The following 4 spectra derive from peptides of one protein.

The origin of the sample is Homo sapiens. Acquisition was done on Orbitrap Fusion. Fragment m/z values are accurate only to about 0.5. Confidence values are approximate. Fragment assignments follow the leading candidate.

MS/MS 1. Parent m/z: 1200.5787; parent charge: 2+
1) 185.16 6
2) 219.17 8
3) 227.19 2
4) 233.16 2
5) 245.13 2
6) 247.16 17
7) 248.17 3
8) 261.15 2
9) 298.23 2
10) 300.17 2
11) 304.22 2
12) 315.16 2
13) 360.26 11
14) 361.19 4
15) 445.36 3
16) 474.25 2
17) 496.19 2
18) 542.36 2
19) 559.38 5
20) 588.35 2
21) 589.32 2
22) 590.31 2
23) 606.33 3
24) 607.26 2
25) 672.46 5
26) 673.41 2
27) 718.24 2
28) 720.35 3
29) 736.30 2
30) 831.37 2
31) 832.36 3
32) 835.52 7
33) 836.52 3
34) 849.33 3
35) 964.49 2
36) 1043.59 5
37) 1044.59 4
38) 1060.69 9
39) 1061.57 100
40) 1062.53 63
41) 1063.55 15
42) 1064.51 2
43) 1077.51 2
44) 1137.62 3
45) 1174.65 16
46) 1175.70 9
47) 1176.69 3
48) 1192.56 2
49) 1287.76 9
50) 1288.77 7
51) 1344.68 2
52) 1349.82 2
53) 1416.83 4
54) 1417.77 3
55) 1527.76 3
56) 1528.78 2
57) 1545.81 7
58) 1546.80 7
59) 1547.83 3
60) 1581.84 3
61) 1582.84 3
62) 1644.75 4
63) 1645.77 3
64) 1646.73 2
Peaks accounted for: {"185.16": "y1 +R(+10)", "298.23": "y2 +I", "445.36": "y3 +F", "559.38": "y4 +N", "672.46": "y5 +L", "835.52": "y6 +Y", "964.49": "y7 +E", "1061.57": "y8 +P", "1174.65": "y9 +I", "1287.76": "y10 +L", "1416.83": "y11 +E", "1077.51": "y17^2", "247.16": "b2 +VF", "360.26": "b3 +I", "542.36": "y4-NH3", "1043.59": "y8-H2O", "219.17": "a2", "673.41": "y5 iso1", "836.52": "y6 iso1", "1062.53": "y8 iso1", "1175.70": "y9 iso1", "1288.77": "y10 iso1", "1417.77": "y11 iso1"}
Peptide call: VFIM(ox)DSC(cam)DELIPEYLNFIR(+10), firm

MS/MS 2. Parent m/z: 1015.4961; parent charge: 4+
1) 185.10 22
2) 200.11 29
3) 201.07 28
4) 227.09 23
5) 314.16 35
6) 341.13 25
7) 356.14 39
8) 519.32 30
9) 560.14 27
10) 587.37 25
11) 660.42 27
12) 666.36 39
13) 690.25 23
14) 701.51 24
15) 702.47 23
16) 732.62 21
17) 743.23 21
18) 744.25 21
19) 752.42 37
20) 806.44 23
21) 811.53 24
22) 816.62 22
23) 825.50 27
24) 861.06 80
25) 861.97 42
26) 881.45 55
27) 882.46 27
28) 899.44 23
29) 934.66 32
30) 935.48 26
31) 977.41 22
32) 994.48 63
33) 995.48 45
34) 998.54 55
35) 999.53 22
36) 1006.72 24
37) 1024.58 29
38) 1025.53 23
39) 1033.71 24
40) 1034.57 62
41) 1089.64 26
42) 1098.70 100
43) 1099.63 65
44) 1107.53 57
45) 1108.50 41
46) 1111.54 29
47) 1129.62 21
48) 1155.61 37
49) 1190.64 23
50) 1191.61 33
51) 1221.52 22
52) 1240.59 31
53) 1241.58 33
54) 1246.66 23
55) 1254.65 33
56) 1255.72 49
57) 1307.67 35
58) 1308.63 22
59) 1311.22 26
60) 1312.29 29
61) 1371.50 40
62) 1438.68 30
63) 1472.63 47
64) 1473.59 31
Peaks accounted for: {"519.32": "y4", "666.36": "y5 +F", "881.45": "y7 +NT", "994.48": "y8 +I", "1107.53": "y9 +I", "1307.67": "y11 +SL", "1438.68": "y12 +M", "227.09": "b2 +PE", "587.37": "b10^2", "701.51": "b12^2 +VE", "825.50": "b14^2 +TF", "861.06": "b15^2 +A", "934.66": "b16^2 +F", "998.54": "b17^2 +Q", "1098.70": "b19^2 +AE", "732.62": "b19^3", "1190.64": "b21^2 +IA", "1254.65": "b22^2 +Q", "1311.22": "b23^2 +L", "977.41": "y8-NH3", "356.14": "y3 or b3", "1089.64": "b19-H2O^2 or y9-H2O", "882.46": "y7 iso1", "995.48": "y8 iso1", "1108.50": "y9 iso1", "1308.63": "y11 iso1"}
Peptide call: PEEVHHGEEEVETFAFQAEIAQLMSLIINTFYSNK(+8), firm

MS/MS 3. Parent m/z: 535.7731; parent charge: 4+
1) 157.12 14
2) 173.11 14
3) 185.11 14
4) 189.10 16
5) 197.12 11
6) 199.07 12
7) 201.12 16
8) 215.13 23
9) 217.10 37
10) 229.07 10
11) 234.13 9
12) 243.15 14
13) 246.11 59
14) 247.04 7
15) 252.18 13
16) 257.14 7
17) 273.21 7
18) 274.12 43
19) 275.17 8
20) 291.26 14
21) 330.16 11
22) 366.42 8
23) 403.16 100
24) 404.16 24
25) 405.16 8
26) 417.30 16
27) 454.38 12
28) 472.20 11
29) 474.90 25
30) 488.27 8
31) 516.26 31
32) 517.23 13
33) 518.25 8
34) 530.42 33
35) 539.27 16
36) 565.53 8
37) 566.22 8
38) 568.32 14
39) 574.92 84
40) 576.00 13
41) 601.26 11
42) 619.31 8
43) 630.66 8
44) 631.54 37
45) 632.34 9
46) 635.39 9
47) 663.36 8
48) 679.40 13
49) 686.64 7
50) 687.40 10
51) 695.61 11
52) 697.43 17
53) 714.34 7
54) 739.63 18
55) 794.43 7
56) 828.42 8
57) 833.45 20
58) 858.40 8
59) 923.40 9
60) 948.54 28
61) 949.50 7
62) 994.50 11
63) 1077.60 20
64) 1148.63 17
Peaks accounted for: {"291.26": "y2 +K(+8)K(+8)", "454.38": "y3 +Y", "568.32": "y4 +N", "697.43": "y5 +E", "833.45": "y6 +K(+8)", "417.30": "y6^2", "948.54": "y7 +D", "474.90": "y7^2", "1077.60": "y8 +E", "539.27": "y8^2", "1148.63": "y9 +A", "574.92": "y9^2", "631.54": "y10^2 +L", "739.63": "y12^2 +SE", "274.12": "b2 +C(cam)L", "403.16": "b3 +E", "516.26": "b4 +L", "663.36": "b5 +F", "273.21": "y2-H2O", "679.40": "y5-H2O", "530.42": "y8-H2O^2", "257.14": "b2-NH3", "246.11": "a2", "404.16": "b3 iso1", "517.23": "b4 iso1", "949.50": "y7 iso1"}
Peptide call: C(cam)LELFSELAEDK(+8)ENYK(+8)K(+8), firm

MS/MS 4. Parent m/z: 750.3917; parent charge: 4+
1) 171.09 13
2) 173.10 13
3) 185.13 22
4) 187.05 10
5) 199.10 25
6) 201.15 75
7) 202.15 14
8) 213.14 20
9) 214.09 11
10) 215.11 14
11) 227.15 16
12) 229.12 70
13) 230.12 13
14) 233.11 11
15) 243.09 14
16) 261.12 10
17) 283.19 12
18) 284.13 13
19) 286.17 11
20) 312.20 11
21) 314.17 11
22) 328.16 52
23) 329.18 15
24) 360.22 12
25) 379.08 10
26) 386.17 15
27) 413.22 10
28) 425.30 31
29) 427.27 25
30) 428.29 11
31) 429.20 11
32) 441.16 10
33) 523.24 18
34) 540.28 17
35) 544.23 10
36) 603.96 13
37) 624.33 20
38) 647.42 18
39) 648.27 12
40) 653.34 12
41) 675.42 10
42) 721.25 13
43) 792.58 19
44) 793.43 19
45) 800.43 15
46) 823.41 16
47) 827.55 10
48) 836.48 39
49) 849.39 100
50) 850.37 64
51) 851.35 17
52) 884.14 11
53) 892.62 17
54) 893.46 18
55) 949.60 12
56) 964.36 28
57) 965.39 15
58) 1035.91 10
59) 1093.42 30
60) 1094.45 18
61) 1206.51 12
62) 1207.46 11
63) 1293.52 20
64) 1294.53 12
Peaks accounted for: {"185.13": "y1 +R(+10)", "386.17": "y3 +SN", "523.24": "y4 +H", "624.33": "y5 +T", "849.39": "y7 +PQ", "425.30": "y7^2", "964.36": "y8 +D", "1093.42": "y9 +E", "1206.51": "y10 +L", "603.96": "y10^2", "1293.52": "y11 +S", "647.42": "y11^2", "836.48": "y15^2", "949.60": "y17^2 +LL", "229.12": "b2 +DL", "328.16": "b3 +V", "427.27": "b4 +V", "540.28": "b5 +L", "653.34": "b6 +L", "800.43": "b7 +F", "827.55": "y15-H2O^2", "201.15": "a2", "850.37": "y7 iso1", "965.39": "y8 iso1", "1094.45": "y9 iso1", "1207.46": "y10 iso1", "1294.53": "y11 iso1"}
Peptide call: DLVVLLFETALLSSGFSLEDPQTHSNR(+10), firm

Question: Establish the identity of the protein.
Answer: Heat shock protein HSP 90-beta (HSP90AB1, P08238).

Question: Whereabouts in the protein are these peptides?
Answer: PEEVHHGEEEVETFAFQAEIAQLMSLIINTFYSNK (2-36), VFIMDSCDELIPEYLNFIR (360-378), CLELFSELAEDKENYKK (412-428), DLVVLLFETALLSSGFSLEDPQTHSNR (653-679).

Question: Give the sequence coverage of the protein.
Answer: 14%, that is 98 of 724 residues.